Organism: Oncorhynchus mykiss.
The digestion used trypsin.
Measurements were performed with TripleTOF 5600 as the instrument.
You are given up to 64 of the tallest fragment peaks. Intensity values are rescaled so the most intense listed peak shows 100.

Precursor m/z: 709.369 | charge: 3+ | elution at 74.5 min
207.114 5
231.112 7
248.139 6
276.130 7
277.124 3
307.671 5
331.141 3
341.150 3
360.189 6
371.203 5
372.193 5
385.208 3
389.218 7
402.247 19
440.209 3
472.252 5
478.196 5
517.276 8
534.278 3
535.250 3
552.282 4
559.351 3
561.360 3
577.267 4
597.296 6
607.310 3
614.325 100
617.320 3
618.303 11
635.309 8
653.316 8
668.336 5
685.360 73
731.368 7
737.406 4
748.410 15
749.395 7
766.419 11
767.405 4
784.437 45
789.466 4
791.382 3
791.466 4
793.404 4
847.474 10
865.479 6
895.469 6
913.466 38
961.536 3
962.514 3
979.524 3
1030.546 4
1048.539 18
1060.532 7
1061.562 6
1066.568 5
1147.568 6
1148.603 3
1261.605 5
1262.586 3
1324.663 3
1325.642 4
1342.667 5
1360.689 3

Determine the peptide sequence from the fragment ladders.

The precursor ion at m/z 709.369 carries charge 3+, so its neutral mass is 2125.085 Da.

The y series goes from the C-terminus, and its starting value is water plus a proton (19.018):
y(n) 402.247: +383.229 = an unread stretch
y(n) 517.276: +115.029 = D
y(n) 614.325: +97.049 = P
y(n) 685.360: +71.035 = A
y(n) 784.437: +99.077 = V
y(n) 913.466: +129.029 = E
y(n) 1060.532: +147.066 = F
y(n) 1147.568: +87.036 = S
y(n) 1261.605: +114.037 = N
y(n) 1360.689: +99.084 = V
Going from the last y ion to the whole peptide (MH+): 765.40 = an unread stretch

b fragments, read from the N-terminus, starting with one proton (1.007):
b2 276.130: +275.123 = possibly F + Q, or K + M(+15.99) (order not shown)
b3 389.218: +113.088 = L/I
b4 552.282: +163.064 = Y
b5 653.316: +101.034 = T
b6 766.419: +113.103 = L/I
b7 865.479: +99.060 = V
b8 979.524: +114.045 = N
b9 1066.568: +87.044 = S
b11 1342.667: +276.099 = possibly E + F (order not shown)

These singly charged ions give only part of the sequence: <275.123>LYTLVNSFEVAPD<383.229>. L = Leu or Ile.

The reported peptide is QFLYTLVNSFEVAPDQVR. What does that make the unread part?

Gap 275.123 -> QF (275.127)
Gap 383.229 -> QVR (383.228)
The whole peptide comes to 2125.084 Da, against 2125.085 measured.

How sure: 99%
Peak assignments:
| m/z | ion |
|---|---|
| 614.325 | y5+ |
| 685.360 | y6+ |
| 784.437 | y7+ |
| 913.466 | y8+ |
| 402.247 | y3+ |
| 1048.539 | b9-H2O+ |
| 748.410 | b6-H2O+ |
| 766.419 | b6+ |
| 847.474 | b7-H2O+ |
| 635.309 | b5-H2O+ |
| 517.276 | y4+ |
| 653.316 | b5+ |
| 749.395 | b6-NH3+ |
| 1060.532 | y9+ |
| 276.130 | b2+ |
| 389.218 | b3+ |
| 1147.568 | y10+ |
| 248.139 | a2+ |
| 597.296 | y5-NH3+ |
| 865.479 | b7+ |
| 895.469 | y8-H2O+ |
| 1342.667 | b11+ |
| 307.671 | y5++ |
| 1261.605 | y11+ |
| 478.196 | internal NSFE |
| 668.336 | y6-NH3+ |
| 1066.568 | b9+ |
| 372.193 | b3-NH3+ |
| 371.203 | b3-H2O+ |
| 767.405 | y7-NH3+ |
| 552.282 | b4+ |
| 1325.642 | b11-NH3+ |
| 535.250 | b4-NH3+ |
| 534.278 | b4-H2O+ |
| 962.514 | b8-NH3+ |
| 1360.689 | y12+ |
| 979.524 | b8+ |
| 1324.663 | b11-H2O+ |